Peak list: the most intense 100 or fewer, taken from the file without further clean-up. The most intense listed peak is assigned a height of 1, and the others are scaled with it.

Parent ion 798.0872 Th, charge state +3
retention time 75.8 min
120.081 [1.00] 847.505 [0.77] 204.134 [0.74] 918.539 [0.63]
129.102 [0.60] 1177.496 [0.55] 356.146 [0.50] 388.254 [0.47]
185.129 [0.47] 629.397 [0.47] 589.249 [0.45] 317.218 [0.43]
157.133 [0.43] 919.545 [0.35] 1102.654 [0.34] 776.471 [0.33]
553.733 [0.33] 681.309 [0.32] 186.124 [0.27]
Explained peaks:
204.134 y2 +GK
317.218 y3 +L
388.254 y4 +A
629.397 y6 +LQ
776.471 y7 +F
847.505 y8 +A
918.539 y9 +A
1102.654 y11 +AL
1177.496 b12
129.102 y1-H2O
186.124 y2-H2O
157.133 internal-AI-CO
185.129 internal-AI
356.146 internal-PEE
120.081 immonium F
919.545 y9 M+1
Proposed sequence: EPPEETDGPPGAIALAAFLQALGK - 0.90
PTMs: none
Formula: C108H170N26O35
Theoretical neutral mass: 2391.2322 Da
Share of listed intensity explained: 88%
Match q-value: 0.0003
From protein: D-glutamate cyclase, mitochondrial (Dglucy, Q8BH86)
Location: 347-370
Measured neutral mass: 2391.240 Da
Specificity: one end was not made by the enzyme

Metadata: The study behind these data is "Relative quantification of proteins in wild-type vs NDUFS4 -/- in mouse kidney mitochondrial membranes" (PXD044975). Sample species: Mus musculus. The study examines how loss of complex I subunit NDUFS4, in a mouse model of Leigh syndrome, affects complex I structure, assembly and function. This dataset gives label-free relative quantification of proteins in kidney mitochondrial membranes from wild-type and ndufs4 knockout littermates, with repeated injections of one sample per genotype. Conditions of this sample: material: kidney mitochondrial membranes; genotype: wild type; health: healthy; time: age 4-5 weeks. Proteins were digested with trypsin. Note that the data were acquired on Q Exactive HF with HCD fragmentation.